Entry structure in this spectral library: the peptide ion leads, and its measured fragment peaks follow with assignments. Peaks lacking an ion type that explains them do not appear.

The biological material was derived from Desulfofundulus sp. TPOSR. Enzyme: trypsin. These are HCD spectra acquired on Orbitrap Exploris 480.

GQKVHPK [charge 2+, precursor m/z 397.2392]
(101.108, 93) = Imm-K, (110.071, 92) = Imm-H
(129.103, 769) = y1-18, (147.114, 202) = y1
(169.062, 203) = b2-17, (186.089, 275) = b2
(226.157, 181) = y2-18, (235.122, 107) = HP internal
(237.137, 154) = VH internal, (244.167, 999) = y2
(297.157, 82) = b3-17, (360.220, 212) = y6-17(2+)
(365.233, 291) = KVH internal, (381.228, 201) = y3
(388.729, 169) = parent-17(2+), (395.245, 161) = b4-18
(413.251, 121) = b4, (480.295, 352) = y4
(522.319, 230) = a5, (533.284, 119) = b5-17
(550.310, 374) = b5, (608.391, 757) = y5
Estimated probability: 99%